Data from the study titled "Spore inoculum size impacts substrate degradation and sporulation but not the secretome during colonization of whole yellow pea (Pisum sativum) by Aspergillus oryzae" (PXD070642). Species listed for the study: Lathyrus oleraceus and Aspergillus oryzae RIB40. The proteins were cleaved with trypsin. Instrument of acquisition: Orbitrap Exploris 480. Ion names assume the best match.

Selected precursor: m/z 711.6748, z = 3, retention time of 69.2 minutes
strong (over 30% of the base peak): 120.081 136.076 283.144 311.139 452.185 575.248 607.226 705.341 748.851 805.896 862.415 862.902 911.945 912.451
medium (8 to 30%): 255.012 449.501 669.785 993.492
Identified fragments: 120.081 immonium F, 136.076 immonium Y, 283.144 a2, 311.139 b2, 705.341 y11++, 748.851 y12++, 862.415 y14++, 911.945 y15++, 993.492 y16++
Peptide: FYVNISQFTDSW[Dioxidation]GRPQR
How sure: 35%
Neutral mass: 2132.003 Da